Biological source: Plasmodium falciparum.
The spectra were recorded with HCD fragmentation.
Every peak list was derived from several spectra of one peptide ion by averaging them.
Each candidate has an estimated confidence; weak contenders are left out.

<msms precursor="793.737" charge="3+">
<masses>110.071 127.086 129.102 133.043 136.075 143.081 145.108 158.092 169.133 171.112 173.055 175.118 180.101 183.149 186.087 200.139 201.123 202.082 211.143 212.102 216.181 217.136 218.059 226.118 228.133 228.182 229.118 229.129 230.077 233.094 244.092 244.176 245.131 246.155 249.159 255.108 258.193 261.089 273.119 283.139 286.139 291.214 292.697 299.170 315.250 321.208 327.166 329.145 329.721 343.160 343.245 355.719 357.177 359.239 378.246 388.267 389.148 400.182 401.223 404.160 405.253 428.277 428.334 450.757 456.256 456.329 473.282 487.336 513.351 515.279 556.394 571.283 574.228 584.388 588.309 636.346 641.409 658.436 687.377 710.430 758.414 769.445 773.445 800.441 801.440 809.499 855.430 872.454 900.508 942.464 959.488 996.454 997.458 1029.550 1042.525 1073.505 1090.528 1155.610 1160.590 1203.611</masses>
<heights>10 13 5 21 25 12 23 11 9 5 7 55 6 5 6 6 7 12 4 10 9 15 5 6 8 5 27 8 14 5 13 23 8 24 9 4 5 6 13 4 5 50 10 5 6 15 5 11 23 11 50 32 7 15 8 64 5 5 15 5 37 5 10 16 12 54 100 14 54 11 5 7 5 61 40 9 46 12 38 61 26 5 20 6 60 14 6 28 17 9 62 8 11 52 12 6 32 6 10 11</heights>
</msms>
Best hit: (itraq4)-VVLGAGC(cam)VEM(ox)LMSNAVDNLAR
ID confidence: high, 98%
Runners-up: none close
Modified residues: an iTRAQ 4-plex tag on the N-terminus, carbamidomethylation on C7 and oxidation on M10
Molecular formula: C96[13C]3H171N28[15N]O32S3
Calculated mass: 2378.1878 Da
Bond coverage: 20 of 20
Peak annotations:
  133.043 C(cam) immonium
  145.108 tag ion
  158.092 y1-NH3
  171.112 LG internal
  175.118 y1
  186.087 NA internal
  200.139 NL-CO internal
  201.123 VE-CO internal
  202.082 SN internal
  216.181 a1
  217.136 LM-CO internal
  218.059 GC(cam) internal
  228.133 NL internal
  229.118 VE internal
  229.129 y2-NH3
  230.077 DN internal
  244.176 b1
  245.131 LM internal
  246.155 y2
  255.108 SNA-H2O internal
  273.119 SNA internal
  286.139 AVD internal
  299.170 NLA internal
  315.250 a2
  329.145 VDN internal
  343.160 DNL internal
  343.245 b2
  359.239 y3
  389.148 C(cam)VE internal
  400.182 NAVD internal
  404.160 MSNA internal
  428.334 a3
  456.256 y4-NH3
  456.329 b3
  473.282 y4
  513.351 b4
  556.394 a5
  571.283 y5-NH3
  584.388 b5
  588.309 y5
  641.409 b6
  687.377 y6
  758.414 y7
  773.445 a7
  801.440 b7
  855.430 y8-NH3
  872.454 y8
  900.508 b8
  942.464 y9-NH3
  959.488 y9
  1029.550 b9
  1073.505 y10-NH3
  1090.528 y10
  1203.611 y11